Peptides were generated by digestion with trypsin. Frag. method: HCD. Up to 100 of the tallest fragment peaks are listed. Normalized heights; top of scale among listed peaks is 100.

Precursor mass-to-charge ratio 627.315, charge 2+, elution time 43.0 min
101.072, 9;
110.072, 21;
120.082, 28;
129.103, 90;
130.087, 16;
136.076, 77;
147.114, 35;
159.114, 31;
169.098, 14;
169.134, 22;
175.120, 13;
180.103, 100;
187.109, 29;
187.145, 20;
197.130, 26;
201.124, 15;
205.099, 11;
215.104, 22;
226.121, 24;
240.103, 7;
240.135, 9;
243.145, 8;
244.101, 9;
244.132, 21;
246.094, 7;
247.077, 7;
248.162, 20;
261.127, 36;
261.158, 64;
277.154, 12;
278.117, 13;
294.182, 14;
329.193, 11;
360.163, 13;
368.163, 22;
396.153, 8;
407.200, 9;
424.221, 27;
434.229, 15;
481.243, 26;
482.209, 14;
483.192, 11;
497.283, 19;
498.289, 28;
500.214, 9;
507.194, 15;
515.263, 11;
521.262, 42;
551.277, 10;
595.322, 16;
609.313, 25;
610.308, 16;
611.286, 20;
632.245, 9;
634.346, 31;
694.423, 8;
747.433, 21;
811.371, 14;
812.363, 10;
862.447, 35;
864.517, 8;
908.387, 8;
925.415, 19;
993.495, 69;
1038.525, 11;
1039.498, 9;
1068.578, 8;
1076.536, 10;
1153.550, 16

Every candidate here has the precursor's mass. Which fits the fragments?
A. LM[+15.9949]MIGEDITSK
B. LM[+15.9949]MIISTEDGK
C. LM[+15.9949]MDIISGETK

Candidate C, LM[+15.9949]MDIISGETK. A count of matched b and y ions gives 4 for A, 4 for B and 10 for C.

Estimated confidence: 0.99
Annotation:
129.103: y1-H2O
993.495: y9
521.262: y5
261.127: b2
862.447: y8
147.114: y1
634.346: y6
197.130: b2-CH4SO
747.433: y7
248.162: y2
130.087: y1-NH3
434.229: y4
507.194: b4
360.163: int(MDI)
1076.536: y10-CH4SO